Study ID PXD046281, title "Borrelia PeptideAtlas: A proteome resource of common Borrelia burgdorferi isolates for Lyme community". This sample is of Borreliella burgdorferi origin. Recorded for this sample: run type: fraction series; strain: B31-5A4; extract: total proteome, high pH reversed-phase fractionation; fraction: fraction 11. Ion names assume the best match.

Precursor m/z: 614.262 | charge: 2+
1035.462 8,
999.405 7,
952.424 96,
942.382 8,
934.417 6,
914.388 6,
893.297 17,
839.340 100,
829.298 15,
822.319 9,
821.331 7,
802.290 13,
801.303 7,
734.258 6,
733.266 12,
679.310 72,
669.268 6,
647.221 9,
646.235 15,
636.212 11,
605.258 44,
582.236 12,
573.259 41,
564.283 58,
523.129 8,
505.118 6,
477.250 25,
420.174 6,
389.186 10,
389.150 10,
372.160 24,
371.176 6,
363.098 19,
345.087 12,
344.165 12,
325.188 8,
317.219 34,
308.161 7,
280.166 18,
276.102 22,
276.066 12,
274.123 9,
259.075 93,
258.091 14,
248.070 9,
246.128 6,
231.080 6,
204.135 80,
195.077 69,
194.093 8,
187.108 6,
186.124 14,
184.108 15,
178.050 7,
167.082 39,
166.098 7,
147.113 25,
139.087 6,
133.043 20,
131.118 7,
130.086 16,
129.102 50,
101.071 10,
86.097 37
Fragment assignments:
| m/z | ion |
|---|---|
| 147.11 | y(1) +K |
| 204.14 | y(2) +G |
| 317.22 | y(3) +L |
| 477.25 | y(4) +C[Carbamidomethyl] |
| 564.28 | y(5) +S |
| 679.31 | y(6) +D |
| 839.34 | y(7) +C[Carbamidomethyl] |
| 420.17 | y(7)(2+) |
| 952.42 | y(8) +L |
| 276.10 | b(2) +QM[Oxidation] |
| 389.19 | b(3) +L |
| 129.10 | y(1)-H2O |
| 130.09 | y(1)-NH3 |
| 186.12 | y(2)-H2O |
| 187.11 | y(2)-NH3 |
| 821.33 | y(7)-H2O |
| 822.32 | y(7)-NH3 |
| 934.42 | y(8)-H2O |
| 1035.46 | y(9)-CH4SO |
| 258.09 | b(2)-H2O |
| 259.08 | b(2)-NH3 |
| 325.19 | b(3)-CH4SO |
| 371.18 | b(3)-H2O |
| 372.16 | b(3)-NH3 |
| 646.24 | b(5)-H2O |
| 647.22 | b(5)-NH3 |
| 733.27 | b(6)-H2O |
| 893.30 | b(7)-H2O |
| 101.07 | a(1) |
| 605.26 | p-H2O(2+) |
| 246.13 | LC[Carbamidomethyl]-CO internal |
| 248.07 | SC[Carbamidomethyl] internal |
| 274.12 | LC[Carbamidomethyl] internal |
| 276.07 | C[Carbamidomethyl]D internal |
| 345.09 | C[Carbamidomethyl]DS-H2O internal |
| 363.10 | C[Carbamidomethyl]DS internal |
| 389.15 | LC[Carbamidomethyl]D internal |
| 523.13 | C[Carbamidomethyl]DSC[Carbamidomethyl] internal |
| 86.10 | imm L/I |
| 133.04 | imm C(cam) |
| 734.26 | b(6)-H2O 13C |
Leading candidate: QM[Oxidation]LC[Carbamidomethyl]DSC[Carbamidomethyl]LGK
Match confidence: confident
Modified residues: oxidation on M2, carbamidomethylation on C4 and carbamidomethylation on C7; Chemical formula: C47H82N14O18S3; Calculated mass: 1226.5094 Da